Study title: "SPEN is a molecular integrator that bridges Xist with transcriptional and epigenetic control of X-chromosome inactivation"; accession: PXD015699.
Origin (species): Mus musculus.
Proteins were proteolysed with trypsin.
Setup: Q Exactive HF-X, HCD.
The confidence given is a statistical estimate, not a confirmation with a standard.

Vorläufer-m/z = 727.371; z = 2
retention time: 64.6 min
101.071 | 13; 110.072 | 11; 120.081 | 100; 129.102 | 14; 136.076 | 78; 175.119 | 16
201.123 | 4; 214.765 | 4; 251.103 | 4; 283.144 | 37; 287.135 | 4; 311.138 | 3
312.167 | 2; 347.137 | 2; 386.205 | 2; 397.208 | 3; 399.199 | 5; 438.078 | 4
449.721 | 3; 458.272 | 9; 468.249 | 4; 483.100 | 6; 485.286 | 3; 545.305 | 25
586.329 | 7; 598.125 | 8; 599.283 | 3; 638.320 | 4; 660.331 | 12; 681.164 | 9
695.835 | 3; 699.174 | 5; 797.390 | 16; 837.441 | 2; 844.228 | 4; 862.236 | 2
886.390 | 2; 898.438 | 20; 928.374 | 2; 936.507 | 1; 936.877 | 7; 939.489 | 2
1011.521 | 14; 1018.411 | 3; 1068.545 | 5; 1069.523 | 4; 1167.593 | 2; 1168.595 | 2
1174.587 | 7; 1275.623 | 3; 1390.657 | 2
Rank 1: ASQVEQVLMAYSK
Reliability: 99%
Competing matches: none in contention
PTMs: none
Calculated monoisotopic mass: 1452.7283 Da
Intensity explained: 26%
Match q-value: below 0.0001
Taxon: Mus musculus
Precursor neutral mass: 1452.727 Da
Identified fragments: 397.208 y3 | 468.249 y4 | 599.283 y5 | 939.489 y8 | 1068.545 y9 | 1167.593 y10 | 287.135 b3 | 386.205 b4 | 129.102 y1-18 | 837.441 b8-18 | 101.071 immonium Q | 136.076 immonium Y | 1168.595 y10+i